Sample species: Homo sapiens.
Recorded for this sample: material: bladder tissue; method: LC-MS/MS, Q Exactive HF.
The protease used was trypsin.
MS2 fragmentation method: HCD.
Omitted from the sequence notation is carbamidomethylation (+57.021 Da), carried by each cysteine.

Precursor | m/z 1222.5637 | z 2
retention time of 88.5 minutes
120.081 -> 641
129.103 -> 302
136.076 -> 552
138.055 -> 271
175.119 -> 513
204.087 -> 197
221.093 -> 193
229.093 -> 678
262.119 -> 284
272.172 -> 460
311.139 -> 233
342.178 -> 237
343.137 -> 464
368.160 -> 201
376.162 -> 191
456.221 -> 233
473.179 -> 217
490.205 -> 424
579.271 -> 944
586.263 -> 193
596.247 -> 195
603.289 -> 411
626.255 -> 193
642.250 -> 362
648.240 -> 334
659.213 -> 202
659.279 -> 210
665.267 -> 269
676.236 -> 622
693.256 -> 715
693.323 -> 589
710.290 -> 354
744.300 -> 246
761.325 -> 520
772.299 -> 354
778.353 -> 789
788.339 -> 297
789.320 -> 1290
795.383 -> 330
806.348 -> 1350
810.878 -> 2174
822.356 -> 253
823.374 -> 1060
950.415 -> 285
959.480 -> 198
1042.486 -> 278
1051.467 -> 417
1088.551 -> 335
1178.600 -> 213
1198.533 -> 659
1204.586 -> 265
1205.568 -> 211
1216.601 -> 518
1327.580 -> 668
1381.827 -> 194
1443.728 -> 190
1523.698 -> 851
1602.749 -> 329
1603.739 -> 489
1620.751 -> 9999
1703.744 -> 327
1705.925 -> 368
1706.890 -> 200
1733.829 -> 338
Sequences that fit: {"GYFNNNIPPVEFTQENPFCR at M+1": 0.90}
Mods: only the fixed ones | Molecular formula: C110H155N29O33S | Explained intensity: 67% | Backbone bonds with an ion: 13 of 19 | Protein match: Nucleoporin p54 (NUP54, Q7Z3B4) | Position in protein: 153-172 | Taxon: Homo sapiens | Order not shown by the fragments: G1-Y2, P9-V10, E15-N16, P17-C19
Identified fragments:
120.081 -> 641 (imm F)
129.103 -> 302 (n/a)
136.076 -> 552 (imm Y)
138.055 -> 271 (n/a)
175.119 -> 513 (y(1))
204.087 -> 197 (n/a)
221.093 -> 193 (b(2))
229.093 -> 678 (int NN)
262.119 -> 284 (int FN)
272.172 -> 460 (n/a)
311.139 -> 233 (int YF)
342.178 -> 237 (int NNI)
343.137 -> 464 (int NNN)
368.160 -> 201 (b(3))
376.162 -> 191 (int FNN)
456.221 -> 233 (int NNNI)
473.179 -> 217 (n/a)
490.205 -> 424 (int FNNN)
579.271 -> 944 (y(4))
586.263 -> 193 (n/a)
596.247 -> 195 (b(5))
603.289 -> 411 (n/a)
626.255 -> 193 (n/a)
642.250 -> 362 (n/a)
648.240 -> 334 (n/a)
659.213 -> 202 (n/a)
659.279 -> 210 (n/a)
665.267 -> 269 (n/a)
676.236 -> 622 (n/a)
693.256 -> 715 (n/a)
693.323 -> 589 (n/a)
710.290 -> 354 (b(6))
744.300 -> 246 (n/a)
761.325 -> 520 (n/a)
772.299 -> 354 (n/a)
778.353 -> 789 (n/a)
788.339 -> 297 (n/a)
789.320 -> 1290 (n/a)
795.383 -> 330 (a(7))
806.348 -> 1350 (b(7)-NH3)
810.878 -> 2174 (y(13)(2+))
822.356 -> 253 (y(6))
823.374 -> 1060 (b(7))
950.415 -> 285 (y(7))
959.480 -> 198 (n/a)
1042.486 -> 278 (n/a)
1051.467 -> 417 (y(8))
1088.551 -> 335 (n/a)
1178.600 -> 213 (n/a)
1198.533 -> 659 (y(9))
1204.586 -> 265 (n/a)
1205.568 -> 211 (n/a)
1216.601 -> 518 (n/a)
1327.580 -> 668 (y(10))
1381.827 -> 194 (n/a)
1443.728 -> 190 (n/a)
1523.698 -> 851 (y(12))
1602.749 -> 329 (y(13)-H2O)
1603.739 -> 489 (y(13)-H2O+i)
1620.751 -> 9999 (y(13))
1703.744 -> 327 (n/a)
1705.925 -> 368 (n/a)
1706.890 -> 200 (n/a)
1733.829 -> 338 (y(14))